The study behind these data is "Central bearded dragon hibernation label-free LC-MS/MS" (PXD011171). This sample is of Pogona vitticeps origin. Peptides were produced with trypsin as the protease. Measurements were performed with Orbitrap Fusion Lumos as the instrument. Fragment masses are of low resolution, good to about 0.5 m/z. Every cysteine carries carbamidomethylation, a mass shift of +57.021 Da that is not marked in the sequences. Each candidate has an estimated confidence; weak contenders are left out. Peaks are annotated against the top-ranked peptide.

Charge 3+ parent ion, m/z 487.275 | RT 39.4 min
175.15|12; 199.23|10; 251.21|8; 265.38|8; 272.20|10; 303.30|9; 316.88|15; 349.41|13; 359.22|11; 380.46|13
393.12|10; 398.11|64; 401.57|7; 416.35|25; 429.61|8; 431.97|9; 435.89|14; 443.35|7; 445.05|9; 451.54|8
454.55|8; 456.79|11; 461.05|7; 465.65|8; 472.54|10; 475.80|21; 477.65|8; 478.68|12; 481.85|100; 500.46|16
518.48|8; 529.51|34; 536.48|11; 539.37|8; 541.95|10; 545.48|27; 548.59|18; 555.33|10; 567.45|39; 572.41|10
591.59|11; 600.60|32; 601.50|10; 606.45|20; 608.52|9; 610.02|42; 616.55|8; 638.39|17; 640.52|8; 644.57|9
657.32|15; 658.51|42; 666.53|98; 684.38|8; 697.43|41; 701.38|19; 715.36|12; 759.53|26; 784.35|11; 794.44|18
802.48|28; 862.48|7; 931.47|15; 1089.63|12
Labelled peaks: [(175.15, "y1"), (303.30, "y2"), (416.35, "y3"), (529.51, "y4"), (265.38, "y4++"), (658.51, "y5"), (759.53, "y6"), (380.46, "y6++"), (445.05, "y7++"), (1089.63, "y9"), (545.48, "y9++"), (610.02, "y10++"), (666.53, "y11++"), (572.41, "b5"), (701.38, "b6"), (802.48, "b7"), (931.47, "b8"), (429.61, "b11+++"), (640.52, "y5-H2O"), (536.48, "y9-H2O++"), (555.33, "b5-NH3"), (684.38, "b6-NH3")]
Candidates, best first:
#1 KLESNETELLKR, almost certain, 99%
PTMs: none | Monoisotopic mass: 1458.8042 Da | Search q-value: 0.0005 | Protein match: Caveolae-associated protein 1 (CAVIN1, A0A6J0T2P2) | Residues: 120-131 | Observed mass: 1458.803 Da